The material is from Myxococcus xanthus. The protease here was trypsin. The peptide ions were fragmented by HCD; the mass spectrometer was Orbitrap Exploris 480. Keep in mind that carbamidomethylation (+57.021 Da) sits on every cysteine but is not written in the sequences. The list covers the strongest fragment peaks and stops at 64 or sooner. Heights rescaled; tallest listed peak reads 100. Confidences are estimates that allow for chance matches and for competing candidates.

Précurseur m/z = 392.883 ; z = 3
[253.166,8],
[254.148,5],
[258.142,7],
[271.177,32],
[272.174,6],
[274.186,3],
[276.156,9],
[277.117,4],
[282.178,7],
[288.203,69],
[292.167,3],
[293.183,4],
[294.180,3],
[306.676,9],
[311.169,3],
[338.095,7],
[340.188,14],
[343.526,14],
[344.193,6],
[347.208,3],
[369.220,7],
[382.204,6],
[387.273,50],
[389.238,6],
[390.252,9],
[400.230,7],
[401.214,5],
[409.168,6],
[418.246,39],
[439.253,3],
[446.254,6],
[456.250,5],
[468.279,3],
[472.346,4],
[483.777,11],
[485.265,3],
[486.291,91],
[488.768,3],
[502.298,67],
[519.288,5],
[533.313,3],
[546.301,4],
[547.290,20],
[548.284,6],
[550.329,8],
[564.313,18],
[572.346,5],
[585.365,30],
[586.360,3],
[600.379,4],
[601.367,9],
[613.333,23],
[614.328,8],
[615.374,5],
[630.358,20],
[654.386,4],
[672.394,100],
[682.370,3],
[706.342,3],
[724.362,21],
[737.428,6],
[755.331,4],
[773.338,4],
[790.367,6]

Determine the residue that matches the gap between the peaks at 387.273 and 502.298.
The step is 115.025; aspartate (D) has residue mass 115.027 and matches it.

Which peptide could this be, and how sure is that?
  KAAFEQDVLR: 99%

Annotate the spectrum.
288.20: y2
502.30: y4
387.27: y3
418.25: b4
271.18: b3
613.33: y5-NH3
547.29: b5
630.36: y5
306.68: y5-H2O++
390.25: a4
253.17: b3-H2O
400.23: b4-H2O
790.37: b7
401.21: b4-NH3
254.15: b3-NH3
773.34: b7-NH3
277.12: int. FE

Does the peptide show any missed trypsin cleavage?
Yes, 1; the enzyme did not cut after K1.

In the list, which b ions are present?
b3, b4, b5 and b7.

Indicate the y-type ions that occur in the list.
y2, y3, y4 and y5.